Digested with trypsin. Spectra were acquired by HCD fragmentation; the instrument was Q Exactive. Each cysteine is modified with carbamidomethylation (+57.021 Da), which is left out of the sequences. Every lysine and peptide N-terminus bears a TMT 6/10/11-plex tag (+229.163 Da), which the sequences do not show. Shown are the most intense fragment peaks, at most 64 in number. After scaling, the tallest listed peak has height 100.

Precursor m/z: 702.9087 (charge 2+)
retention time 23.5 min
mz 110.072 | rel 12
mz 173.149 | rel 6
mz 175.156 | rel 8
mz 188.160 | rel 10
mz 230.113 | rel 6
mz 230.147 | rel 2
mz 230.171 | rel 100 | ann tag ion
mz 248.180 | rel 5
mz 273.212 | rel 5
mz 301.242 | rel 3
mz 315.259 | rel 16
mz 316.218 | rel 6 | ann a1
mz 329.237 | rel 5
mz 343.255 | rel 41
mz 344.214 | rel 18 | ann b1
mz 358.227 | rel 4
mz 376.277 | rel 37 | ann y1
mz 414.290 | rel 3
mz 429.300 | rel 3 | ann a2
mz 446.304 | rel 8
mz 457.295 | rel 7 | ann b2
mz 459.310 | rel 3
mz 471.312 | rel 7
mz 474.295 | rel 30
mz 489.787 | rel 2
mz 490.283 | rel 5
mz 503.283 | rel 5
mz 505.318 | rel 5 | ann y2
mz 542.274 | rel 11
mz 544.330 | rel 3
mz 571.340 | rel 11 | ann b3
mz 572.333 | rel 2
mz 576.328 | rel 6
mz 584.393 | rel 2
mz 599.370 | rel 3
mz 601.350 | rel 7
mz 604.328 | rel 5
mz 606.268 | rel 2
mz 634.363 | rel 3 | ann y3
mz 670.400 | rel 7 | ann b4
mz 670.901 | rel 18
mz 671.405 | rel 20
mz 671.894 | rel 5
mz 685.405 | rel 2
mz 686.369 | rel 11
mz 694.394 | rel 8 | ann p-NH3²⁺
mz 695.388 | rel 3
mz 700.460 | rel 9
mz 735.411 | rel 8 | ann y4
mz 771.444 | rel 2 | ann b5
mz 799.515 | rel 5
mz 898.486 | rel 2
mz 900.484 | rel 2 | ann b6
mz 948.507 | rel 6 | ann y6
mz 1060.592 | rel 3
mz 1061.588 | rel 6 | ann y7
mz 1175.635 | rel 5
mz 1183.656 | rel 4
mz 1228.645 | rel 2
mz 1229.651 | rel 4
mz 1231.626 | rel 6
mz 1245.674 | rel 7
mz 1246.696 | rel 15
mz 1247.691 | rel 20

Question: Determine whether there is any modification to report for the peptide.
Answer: No, nothing to report.

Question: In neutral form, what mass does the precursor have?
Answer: Neutral mass = 2 × (m/z − 1.00728) = 1403.803 Da.

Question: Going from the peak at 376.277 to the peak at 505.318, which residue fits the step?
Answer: With a residue mass of 129.043, glutamate (E) matches the gap of 129.041.

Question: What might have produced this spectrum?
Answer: NLNVTEEK (near certain, 99%)

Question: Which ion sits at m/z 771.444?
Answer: The peak at m/z 771.444 is b5: the first 5 residues (NLNVT), charge 1+.